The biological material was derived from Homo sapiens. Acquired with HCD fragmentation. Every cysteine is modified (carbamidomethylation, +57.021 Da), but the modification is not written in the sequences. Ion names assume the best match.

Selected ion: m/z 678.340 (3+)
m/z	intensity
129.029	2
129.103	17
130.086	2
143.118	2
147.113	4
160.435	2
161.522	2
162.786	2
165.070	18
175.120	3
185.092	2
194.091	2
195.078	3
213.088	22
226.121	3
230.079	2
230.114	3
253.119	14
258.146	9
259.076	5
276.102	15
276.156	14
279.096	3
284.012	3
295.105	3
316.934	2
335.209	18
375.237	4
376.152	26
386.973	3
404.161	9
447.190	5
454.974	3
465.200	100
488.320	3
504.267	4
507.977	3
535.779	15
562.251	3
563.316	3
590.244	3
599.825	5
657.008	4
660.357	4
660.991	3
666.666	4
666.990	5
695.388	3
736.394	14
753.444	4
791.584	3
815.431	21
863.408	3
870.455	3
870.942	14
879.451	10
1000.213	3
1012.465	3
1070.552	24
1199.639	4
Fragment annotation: {"y1-H2O": 129.103, "y1-NH3": 130.086, "y1": 147.113, "y2-H2O": 258.146, "b2-NH3": 259.076, "b2": 276.102, "y2": 276.156, "b3": 404.161, "y4": 504.267, "y10^2": 535.779, "y11^2": 599.825, "prec-CH4SO^3": 657.008, "y6": 660.357, "y14^2": 736.394, "y16^2": 815.431, "y17-H2O^2": 870.455, "y17-NH3^2": 870.942, "y17^2": 879.451, "y10": 1070.552}
Interpretation: M[Oxidation]QQGTSSVKPQANGVLDEK [high, 99%]
Backbone bonds with an ion: 9 of 18 | Source protein: Autophagy-related protein 2 homolog B (ATG2B, Q96BY7) | Location: 1422-1440 | Species: Homo sapiens | Precursor neutral mass: 2031.998 Da | Residues the ladder does not order: M1-Q2, G4-T5, S6-V8, P10-N13, G14-V15, L16-D17